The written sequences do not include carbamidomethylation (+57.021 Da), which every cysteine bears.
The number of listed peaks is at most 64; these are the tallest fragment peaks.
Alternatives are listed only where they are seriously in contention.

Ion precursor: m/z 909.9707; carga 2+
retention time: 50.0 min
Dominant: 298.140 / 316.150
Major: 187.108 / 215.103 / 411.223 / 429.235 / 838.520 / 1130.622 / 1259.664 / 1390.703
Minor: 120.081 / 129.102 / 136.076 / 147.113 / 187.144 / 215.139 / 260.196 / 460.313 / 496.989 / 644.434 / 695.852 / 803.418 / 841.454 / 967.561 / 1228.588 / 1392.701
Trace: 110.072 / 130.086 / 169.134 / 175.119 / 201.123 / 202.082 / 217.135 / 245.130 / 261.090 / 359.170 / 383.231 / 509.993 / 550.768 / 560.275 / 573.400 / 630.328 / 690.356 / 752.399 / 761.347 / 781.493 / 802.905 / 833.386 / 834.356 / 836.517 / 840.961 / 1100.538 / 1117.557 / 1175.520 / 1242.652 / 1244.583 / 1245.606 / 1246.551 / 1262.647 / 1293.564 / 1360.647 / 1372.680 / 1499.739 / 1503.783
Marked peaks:
b3-H2O	298.140
b3	316.150
y12	1390.703
b4-H2O	411.223
y10	1130.622
y11	1259.664
a2	187.108
b2	215.103
y8	838.520
b4	429.235
y1-H2O	129.102
y9	967.561
y1	147.113
internal-TI-CO	187.144
y2	260.196
y12²⁺	695.852
y4	460.313
Y immonium	136.076
internal-TI	215.139
y6	644.434
y5	573.400
y7	781.493
internal-ME	261.090
y13²⁺	752.399
y1-NH3	130.086
internal-IM-CO	217.135
y13	1503.783
internal-IM	245.130
H immonium	110.072
internal-VT	201.123
b11	1246.551
b5	560.275
Proposed peptides:
1. DVTIMEYEGHALSLLK (confidence 0.99)
Mods: none
Theoretical neutral mass: 1817.9233 Da
Precursor mass error: +1.9 ppm
Bond coverage: 13 of 15
Order taken from the database: D1-V2, S13-L14

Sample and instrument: In terms of species, the sample is from Homo sapiens. Precursor fragmentation: HCD.